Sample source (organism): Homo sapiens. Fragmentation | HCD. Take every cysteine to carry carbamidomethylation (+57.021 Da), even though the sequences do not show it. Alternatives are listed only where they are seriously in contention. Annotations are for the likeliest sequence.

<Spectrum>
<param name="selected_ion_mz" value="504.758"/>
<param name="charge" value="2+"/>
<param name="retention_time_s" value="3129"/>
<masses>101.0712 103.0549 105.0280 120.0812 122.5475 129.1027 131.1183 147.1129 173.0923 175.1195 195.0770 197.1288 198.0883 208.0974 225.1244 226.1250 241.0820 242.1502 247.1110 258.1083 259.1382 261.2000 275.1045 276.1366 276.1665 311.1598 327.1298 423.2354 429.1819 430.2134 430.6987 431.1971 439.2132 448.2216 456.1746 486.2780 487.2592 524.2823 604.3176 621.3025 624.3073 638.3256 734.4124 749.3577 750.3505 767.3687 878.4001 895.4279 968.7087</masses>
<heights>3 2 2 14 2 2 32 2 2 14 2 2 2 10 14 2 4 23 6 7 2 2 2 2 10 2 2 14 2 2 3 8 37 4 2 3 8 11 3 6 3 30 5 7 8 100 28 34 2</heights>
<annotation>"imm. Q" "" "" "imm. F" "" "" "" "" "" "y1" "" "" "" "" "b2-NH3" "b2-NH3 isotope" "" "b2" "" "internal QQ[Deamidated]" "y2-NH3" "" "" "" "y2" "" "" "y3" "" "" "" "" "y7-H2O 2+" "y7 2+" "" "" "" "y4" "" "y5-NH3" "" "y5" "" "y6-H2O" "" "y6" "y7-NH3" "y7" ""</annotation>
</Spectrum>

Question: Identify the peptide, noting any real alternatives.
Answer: IQQ[Deamidated]NTFTR (prob. 99%)

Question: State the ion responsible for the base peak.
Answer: The ion at m/z 767.3687 is y6, corresponding to the last 6 residues (QNTFTR), charge 1+.